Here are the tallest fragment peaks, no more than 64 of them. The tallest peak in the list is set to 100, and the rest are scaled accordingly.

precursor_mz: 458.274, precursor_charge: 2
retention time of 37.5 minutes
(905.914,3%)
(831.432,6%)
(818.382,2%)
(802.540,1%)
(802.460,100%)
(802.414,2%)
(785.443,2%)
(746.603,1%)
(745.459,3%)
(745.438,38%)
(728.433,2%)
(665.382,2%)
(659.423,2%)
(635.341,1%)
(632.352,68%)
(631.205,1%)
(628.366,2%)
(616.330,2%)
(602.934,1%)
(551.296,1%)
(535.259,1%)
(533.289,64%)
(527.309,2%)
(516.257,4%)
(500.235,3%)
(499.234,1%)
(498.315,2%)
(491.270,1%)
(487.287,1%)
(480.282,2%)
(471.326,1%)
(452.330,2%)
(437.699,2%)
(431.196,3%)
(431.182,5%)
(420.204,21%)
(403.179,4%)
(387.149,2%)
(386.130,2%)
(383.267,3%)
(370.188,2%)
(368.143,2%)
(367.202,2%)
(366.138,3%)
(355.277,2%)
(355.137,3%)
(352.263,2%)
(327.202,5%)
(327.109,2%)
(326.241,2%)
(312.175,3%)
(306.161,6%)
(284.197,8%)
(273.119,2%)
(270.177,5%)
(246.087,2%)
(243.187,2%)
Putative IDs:
* IGLVLNMR (0.99)
Calculated monoisotopic mass: 914.5372 Da; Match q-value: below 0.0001; Protein match: Hydroxymethylglutaryl-CoA lyase (CCNA_00500, A0A0H3C5J6); Location: 76-83; Protein's organism: Caulobacter vibrioides; Order not fixed by the main ion series: M7-R8
Peak identities: 284.20 [b3], 306.16 [y2], 327.20 [internal VLN], 383.27 [b4], 403.18 [y3-NH3], 420.20 [y3], 516.26 [y4-NH3], 533.29 [y4], 632.35 [y5], 745.44 [y6], 785.44 [y7-NH3], 802.46 [y7]

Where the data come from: The sample analysed here came from Caulobacter vibrioides NA1000. The sample: strain: NA1000; material: whole cells. Digestion protease: trypsin. Mass spectrometer: timsTOF Pro.